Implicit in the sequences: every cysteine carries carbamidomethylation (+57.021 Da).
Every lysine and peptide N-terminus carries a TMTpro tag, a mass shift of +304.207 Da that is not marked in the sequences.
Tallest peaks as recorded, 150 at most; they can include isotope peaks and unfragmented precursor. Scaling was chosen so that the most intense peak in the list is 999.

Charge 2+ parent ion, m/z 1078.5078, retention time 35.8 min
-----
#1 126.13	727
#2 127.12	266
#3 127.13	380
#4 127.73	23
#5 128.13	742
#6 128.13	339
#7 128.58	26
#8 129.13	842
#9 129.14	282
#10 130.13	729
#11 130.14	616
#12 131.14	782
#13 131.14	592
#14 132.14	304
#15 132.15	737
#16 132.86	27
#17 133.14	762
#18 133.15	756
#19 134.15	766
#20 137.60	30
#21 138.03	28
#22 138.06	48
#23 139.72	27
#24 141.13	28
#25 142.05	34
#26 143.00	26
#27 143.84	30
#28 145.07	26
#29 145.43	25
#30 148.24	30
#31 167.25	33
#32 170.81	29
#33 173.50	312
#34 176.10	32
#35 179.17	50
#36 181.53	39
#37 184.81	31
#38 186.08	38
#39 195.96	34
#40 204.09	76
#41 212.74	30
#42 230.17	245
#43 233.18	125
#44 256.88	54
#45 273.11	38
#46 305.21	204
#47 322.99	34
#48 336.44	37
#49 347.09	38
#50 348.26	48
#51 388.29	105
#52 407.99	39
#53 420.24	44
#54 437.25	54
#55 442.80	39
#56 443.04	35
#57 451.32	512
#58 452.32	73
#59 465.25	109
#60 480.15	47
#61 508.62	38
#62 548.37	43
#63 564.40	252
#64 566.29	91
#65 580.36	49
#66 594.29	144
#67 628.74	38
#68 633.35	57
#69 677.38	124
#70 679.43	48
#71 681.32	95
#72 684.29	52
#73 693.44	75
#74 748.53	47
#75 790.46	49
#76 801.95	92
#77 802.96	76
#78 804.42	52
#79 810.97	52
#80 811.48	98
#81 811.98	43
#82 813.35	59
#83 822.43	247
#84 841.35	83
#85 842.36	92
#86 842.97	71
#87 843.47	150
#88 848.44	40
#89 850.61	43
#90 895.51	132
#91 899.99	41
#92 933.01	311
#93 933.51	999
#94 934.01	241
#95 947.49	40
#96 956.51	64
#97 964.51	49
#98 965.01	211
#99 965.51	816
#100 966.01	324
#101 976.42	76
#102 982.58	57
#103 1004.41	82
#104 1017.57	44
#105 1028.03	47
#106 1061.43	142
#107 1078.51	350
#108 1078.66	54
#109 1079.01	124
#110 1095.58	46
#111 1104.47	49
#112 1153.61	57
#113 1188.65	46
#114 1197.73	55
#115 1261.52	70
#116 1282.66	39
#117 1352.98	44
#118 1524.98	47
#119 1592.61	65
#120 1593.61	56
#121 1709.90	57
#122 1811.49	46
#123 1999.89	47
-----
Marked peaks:
451.32 y1 +K
564.40 y2 +I
679.43 y3 +D
895.51 y5 +SE
1095.58 y7 +AE
465.25 b1 +C
594.29 b2 +E
681.32 b3 +S
841.35 b4 +C
1004.41 b5 +Y
1061.43 b6 +G
1261.52 b8 +AE
1592.61 b11 +SED
790.46 y4-H2O
437.25 a1
566.29 a2
813.35 a4
976.42 a5
1078.51 precursor 2+
305.21 whole tag
126.13 reporter ion
127.12 reporter ion
127.13 reporter ion
128.13 reporter ion
128.13 reporter ion
129.13 reporter ion
129.14 reporter ion
130.13 reporter ion
130.14 reporter ion
131.14 reporter ion
131.14 reporter ion
132.14 reporter ion
132.15 reporter ion
133.14 reporter ion
133.15 reporter ion
134.15 reporter ion
452.32 y1 M+1
1079.01 precursor 2+ M+1
1593.61 b11 M+1
Candidate peptides:
1) CESCYGAESEDIK, confident
Elemental formula: C77[13C]14H144N18[15N]4O33S2
Calculated mass: 2155.0059 Da
Mass error: -2.2 ppm
Share of listed intensity explained: 63%
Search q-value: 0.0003
Taxon: Rattus norvegicus
Measured neutral mass: 2155.001 Da
Stretches of unproven order: A7-E8, S9-E10

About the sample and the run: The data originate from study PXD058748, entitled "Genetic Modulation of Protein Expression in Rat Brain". The sample under study is from Rattus norvegicus. The sample: material: whole brain. The peptides come from proteins digested with trypsin. Tandem mass spectra were obtained on Orbitrap Fusion by means of HCD fragmentation.